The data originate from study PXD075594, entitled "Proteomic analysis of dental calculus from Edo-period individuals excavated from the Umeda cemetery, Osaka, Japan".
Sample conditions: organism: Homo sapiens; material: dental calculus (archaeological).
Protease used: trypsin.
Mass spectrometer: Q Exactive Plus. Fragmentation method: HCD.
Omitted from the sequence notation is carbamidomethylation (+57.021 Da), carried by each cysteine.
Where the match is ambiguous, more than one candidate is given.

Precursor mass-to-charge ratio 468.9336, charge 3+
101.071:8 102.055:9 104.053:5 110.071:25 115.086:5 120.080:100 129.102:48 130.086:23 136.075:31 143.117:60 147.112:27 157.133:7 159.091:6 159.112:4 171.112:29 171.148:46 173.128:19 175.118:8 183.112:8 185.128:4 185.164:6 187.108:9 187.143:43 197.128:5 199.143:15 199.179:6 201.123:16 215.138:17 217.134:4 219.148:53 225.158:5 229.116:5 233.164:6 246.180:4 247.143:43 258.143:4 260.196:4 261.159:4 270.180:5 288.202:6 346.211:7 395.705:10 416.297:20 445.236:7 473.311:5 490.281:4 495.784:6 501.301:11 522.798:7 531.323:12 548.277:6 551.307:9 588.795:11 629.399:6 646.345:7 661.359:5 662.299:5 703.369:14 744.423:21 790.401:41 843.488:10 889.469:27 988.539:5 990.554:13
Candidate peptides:
- GLVFVVSGDN[+0.9840]LRK (99%)
Molecular formula: C63H105N17O19
Theoretical neutral mass: 1403.7773 Da
Explained intensity: 44%
Bonds covered: 10 of 12
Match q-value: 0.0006
Measured neutral mass: 1403.779 Da
Ions assigned: 147.112 is y1+, 416.297 is y3+, 531.323 is y4+, 646.345 is y5+, 703.369 is y6+, 790.401 is y7+, 395.705 is y7++, 889.469 is y8+, 445.236 is y8++, 988.539 is y9+, 171.112 is b2+, 270.180 is b3+, 129.102 is y1-H2O+, 130.086 is y1-NH3+, 143.117 is a2+, 346.211 is internal VFV, 120.080 is F immonium